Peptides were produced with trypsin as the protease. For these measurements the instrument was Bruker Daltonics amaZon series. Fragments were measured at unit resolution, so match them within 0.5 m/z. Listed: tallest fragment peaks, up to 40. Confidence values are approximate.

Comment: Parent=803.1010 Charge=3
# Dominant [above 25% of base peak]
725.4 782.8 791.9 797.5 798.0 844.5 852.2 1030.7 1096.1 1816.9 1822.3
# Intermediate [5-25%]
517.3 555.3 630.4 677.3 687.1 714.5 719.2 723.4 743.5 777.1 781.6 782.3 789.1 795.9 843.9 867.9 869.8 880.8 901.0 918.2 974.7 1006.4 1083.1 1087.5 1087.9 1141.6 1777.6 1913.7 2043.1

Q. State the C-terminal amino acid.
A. That is lysine (K).

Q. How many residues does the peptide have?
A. 22 residues in total.

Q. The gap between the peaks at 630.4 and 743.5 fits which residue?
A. The gap comes to 113.1. The residue that fits is leucine or isoleucine (L/I), residue mass 113.1.

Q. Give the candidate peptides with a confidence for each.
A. YALGSVLNHVMLHQTIIGLEAK
Confidence in the match: 99%

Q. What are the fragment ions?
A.
ion	m/z
y5	517.3
y10++	555.3
y6	630.4
y12++	677.3
y20+++ or y7-H2O	725.4
y7	743.5
b14++	782.8
y14++	795.9
y15-NH3++ or y15-H2O++	843.9
y8	844.5
y15++	852.2
b16-H2O++ or b16-NH3++	880.8
b18++	974.7
y19++	1030.7
y20++	1087.5
y16	1816.9
b19-H2O or y19-NH3	2043.1

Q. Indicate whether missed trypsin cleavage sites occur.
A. The peptide contains none.

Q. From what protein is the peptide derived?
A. Tryptophan synthase beta chain (trpB, K0NCF8), residues 225 to 246.